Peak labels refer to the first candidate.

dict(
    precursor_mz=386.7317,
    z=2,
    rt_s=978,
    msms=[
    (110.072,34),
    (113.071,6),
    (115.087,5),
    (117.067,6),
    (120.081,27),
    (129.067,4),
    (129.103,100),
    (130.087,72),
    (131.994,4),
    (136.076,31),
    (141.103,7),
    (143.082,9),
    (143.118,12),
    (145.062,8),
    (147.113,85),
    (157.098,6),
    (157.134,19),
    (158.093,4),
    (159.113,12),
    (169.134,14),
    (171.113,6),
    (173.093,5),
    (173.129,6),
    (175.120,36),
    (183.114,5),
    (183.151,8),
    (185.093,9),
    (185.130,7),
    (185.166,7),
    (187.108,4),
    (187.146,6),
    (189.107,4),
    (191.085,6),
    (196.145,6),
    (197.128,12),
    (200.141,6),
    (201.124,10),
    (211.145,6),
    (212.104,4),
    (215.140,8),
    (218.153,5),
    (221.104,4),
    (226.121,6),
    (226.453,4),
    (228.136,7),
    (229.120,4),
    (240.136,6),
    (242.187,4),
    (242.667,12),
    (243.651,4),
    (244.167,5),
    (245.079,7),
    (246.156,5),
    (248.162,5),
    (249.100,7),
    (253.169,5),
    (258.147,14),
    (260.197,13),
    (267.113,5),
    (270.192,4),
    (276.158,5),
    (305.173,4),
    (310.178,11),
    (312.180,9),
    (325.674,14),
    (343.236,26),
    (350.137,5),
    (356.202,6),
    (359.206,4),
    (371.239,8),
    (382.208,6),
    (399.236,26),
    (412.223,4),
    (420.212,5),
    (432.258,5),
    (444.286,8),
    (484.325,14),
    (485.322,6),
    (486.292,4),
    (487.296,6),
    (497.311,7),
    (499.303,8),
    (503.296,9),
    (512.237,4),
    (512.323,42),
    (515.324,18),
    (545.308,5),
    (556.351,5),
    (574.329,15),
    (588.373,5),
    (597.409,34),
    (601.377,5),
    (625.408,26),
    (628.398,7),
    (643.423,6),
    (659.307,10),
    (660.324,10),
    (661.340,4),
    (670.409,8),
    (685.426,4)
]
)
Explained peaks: 147.11 y1+ | 343.24 y3+ | 444.29 y4+ | 515.32 y5+ | 628.40 y6+ | 685.43 y7+ | 145.06 b2+ | 258.15 b3+ | 129.10 y1-H2O+ | 130.09 y1-NH3+ | 497.31 y5-H2O+ | 240.14 b3-H2O+ | 412.22 b5-H2O+ | 117.07 a2+
Call: SGLATPVK [almost certain, 99%]
Modifications: none
Chemical formula: C34H61N9O11
Monoisotopic mass: 771.4491 Da
Precursor mass error: -0.3 ppm
Share of listed intensity explained: 32%
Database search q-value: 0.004
Order not shown by the fragments: P6-V7

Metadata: Proteolytic enzyme: trypsin. Fragmented using HCD.